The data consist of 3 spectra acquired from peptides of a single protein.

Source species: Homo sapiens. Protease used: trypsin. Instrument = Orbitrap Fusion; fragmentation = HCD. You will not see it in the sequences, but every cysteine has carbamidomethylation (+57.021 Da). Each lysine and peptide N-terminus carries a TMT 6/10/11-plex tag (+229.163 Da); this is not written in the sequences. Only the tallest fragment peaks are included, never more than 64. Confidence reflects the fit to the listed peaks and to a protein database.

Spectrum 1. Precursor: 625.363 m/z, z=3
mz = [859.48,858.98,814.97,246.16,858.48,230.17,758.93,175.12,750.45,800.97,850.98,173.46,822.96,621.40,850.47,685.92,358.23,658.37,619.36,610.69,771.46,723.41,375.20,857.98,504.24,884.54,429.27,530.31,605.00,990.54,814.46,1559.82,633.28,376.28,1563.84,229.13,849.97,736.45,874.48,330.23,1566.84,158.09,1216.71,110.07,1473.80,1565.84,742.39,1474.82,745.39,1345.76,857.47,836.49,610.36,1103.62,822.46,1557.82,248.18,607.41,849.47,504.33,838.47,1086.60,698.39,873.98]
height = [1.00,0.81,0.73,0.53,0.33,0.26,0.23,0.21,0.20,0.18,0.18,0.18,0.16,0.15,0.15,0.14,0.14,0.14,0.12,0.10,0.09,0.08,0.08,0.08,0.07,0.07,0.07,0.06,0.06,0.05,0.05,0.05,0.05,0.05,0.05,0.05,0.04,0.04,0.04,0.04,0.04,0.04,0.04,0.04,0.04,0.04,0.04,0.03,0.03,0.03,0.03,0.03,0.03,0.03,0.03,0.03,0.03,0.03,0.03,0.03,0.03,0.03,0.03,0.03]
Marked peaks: 175.12 (y1 +R); 246.16 (y2 +A); 375.20 (y3 +E); 504.24 (y4 +E); 633.28 (y5 +E); 990.54 (y6 +K); 1103.62 (y7 +L); 1216.71 (y8 +L); 723.41 (y10++ +TQ); 758.93 (y11++ +A); 358.23 (b1 +Q); 429.27 (b2 +A); 530.31 (b3 +T); 658.37 (b4 +Q); 771.46 (b5 +L); 884.54 (b6 +L); 621.40 (b7++ +K); 685.92 (b8++ +E); 750.45 (b9++ +E); 814.97 (b10++ +E); 158.09 (y1-NH3); 229.13 (y2-NH3); 1086.60 (y7-NH3); 330.23 (a1); 619.36 (precursor-H2O+++); 745.39 (internal KEEE); 230.17 (cleaved tag)
Candidate: QATQLLKEEEAR
Match confidence: secure

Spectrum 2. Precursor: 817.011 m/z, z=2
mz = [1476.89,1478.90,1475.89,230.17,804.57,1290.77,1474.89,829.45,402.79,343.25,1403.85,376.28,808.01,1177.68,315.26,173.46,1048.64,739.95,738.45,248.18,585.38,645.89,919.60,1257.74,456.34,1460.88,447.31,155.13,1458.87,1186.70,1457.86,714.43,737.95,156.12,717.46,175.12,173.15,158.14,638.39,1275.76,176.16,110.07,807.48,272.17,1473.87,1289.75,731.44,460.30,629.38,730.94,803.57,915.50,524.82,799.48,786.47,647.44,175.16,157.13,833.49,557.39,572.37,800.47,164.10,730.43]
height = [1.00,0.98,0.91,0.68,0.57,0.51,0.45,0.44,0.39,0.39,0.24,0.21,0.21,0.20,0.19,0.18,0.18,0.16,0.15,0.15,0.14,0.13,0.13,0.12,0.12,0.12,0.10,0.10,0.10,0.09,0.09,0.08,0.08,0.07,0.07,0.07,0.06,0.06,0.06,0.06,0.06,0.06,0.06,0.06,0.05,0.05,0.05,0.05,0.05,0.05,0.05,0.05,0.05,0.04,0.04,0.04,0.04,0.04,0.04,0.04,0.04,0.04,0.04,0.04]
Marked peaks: 376.28 (y1 +K); 447.31 (y2 +A); 804.57 (y3 +K); 919.60 (y4 +D); 460.30 (y4++); 1048.64 (y5 +E); 524.82 (y5++); 1177.68 (y6 +E); 1290.77 (y7 +L); 645.89 (y7++); 343.25 (b1 +I); 456.34 (b2 +L); 585.38 (b3 +E); 714.43 (b4 +E); 829.45 (b5 +D); 1186.70 (b6 +K); 1257.74 (b7 +A); 629.38 (b7++); 315.26 (a1); 557.39 (a3); 808.01 (precursor-H2O++); 230.17 (cleaved tag)
Candidate: ILEEDKAK
Match confidence: secure

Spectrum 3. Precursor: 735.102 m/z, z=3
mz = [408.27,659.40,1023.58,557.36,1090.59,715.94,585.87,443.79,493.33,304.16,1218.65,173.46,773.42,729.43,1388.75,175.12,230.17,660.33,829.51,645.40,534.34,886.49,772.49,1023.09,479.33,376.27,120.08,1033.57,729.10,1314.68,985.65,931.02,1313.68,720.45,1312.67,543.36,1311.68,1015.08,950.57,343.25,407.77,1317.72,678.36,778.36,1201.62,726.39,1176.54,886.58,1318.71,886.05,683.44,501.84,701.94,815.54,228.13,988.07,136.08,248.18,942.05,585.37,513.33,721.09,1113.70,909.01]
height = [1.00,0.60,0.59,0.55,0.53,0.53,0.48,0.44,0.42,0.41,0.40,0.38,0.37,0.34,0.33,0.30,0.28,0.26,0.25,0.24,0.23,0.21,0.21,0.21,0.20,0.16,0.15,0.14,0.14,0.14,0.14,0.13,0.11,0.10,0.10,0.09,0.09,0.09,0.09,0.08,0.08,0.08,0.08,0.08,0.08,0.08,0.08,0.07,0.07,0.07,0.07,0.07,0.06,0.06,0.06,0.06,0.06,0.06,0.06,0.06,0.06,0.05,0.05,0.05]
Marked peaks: 175.12 (y1 +R); 304.16 (y2 +E); 660.33 (y5 +NIE); 773.42 (y6 +I); 1033.57 (y8 +FI); 1090.59 (y9 +G); 1218.65 (y10 +Q); 1317.72 (y11 +V); 1388.75 (y12 +A); 931.02 (y14++ +KD); 343.25 (b1 +I); 815.54 (b3 +KD); 408.27 (b3++); 886.58 (b4 +A); 443.79 (b4++); 985.65 (b5 +V); 493.33 (b5++); 1113.70 (b6 +Q); 557.36 (b6++); 585.87 (b7++ +G); 659.40 (b8++ +F); 715.94 (b9++ +I); 772.49 (b10++ +I); 829.51 (b11++ +N); 886.05 (b12++ +I); 950.57 (b13++ +E); 1201.62 (y10-NH3); 942.05 (b13-NH3++); 729.10 (precursor-H2O+++); 729.43 (precursor-NH3+++); 228.13 (internal VQ); 120.08 (imm F); 230.17 (cleaved tag)
Candidate: IKDAVQGFIINIEER
Match confidence: secure

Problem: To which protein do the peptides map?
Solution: Cilia- and flagella-associated protein 53 (CFAP53, Q96M91).

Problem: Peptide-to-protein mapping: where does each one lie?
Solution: IKDAVQGFIINIEER (83-97), QATQLLKEEEAR (246-257), ILEEDKAK (363-370).

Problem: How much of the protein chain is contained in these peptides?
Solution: A total of 35 of 514 residues (7%).